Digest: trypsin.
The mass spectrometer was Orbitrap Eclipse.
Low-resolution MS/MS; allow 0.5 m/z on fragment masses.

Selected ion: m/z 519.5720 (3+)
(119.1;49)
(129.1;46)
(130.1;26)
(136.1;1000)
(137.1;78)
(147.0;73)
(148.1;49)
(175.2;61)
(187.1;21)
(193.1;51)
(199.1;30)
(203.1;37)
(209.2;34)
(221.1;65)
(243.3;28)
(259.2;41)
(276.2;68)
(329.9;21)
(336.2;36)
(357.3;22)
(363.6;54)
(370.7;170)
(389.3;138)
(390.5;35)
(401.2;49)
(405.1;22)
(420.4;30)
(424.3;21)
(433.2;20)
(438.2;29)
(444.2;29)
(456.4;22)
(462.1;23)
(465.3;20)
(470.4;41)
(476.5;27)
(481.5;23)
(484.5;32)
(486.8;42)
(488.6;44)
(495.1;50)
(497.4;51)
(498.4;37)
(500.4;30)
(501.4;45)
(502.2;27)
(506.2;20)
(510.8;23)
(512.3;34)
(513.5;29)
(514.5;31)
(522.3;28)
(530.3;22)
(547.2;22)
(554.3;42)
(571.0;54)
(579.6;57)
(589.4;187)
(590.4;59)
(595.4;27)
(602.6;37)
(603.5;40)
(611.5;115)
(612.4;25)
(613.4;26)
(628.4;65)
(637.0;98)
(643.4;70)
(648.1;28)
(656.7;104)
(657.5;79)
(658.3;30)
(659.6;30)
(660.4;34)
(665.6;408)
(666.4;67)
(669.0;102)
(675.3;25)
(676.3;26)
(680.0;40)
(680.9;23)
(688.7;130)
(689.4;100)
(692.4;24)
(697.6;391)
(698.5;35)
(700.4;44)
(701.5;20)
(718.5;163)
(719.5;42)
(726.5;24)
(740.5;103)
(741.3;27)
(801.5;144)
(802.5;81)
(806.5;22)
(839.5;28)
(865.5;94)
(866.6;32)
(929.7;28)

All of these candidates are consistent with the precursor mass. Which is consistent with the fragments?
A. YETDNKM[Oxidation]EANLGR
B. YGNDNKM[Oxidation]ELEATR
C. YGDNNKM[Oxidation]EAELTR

The peptide is YGDNNKM[Oxidation]EAELTR (C).

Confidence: 99%
Explained peaks:
Y immonium	136.1
y1	175.2
b2-H2O	203.1
b2	221.1
y2	276.2
b3	336.2
y3	389.3
y3 M+1	390.5
y4-H2O	500.4
y5	589.4
y5 M+1	590.4
y10(2+)	611.5
y11(2+)	669.0
y12-H2O(2+) or y12-NH3(2+)	688.7
b6	692.4
y12(2+)	697.6
y6	718.5
y6 M+1	719.5
y7	865.5
y7 M+1	866.6